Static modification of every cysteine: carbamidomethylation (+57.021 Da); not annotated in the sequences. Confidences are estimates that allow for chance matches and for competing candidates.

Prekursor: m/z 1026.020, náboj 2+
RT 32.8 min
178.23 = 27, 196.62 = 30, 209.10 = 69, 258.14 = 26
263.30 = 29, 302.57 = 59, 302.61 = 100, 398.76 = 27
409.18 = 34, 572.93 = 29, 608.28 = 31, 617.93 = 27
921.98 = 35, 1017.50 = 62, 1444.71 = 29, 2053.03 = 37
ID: HAAEGAAKEQEWNQLLQK (60%)
Precursor neutral mass: 2050.025 Da
Interpreted peaks:
209.10: b2
258.14: y2-17
409.18: b4
608.28: b7
921.98: y16^2
1017.50: precursor-17^2

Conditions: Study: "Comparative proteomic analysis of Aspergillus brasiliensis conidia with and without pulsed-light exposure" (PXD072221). The sample originates from Aspergillus brasiliensis CBS 101740. Proteins were proteolysed with trypsin. Tandem mass spectra were obtained on Q Exactive HF.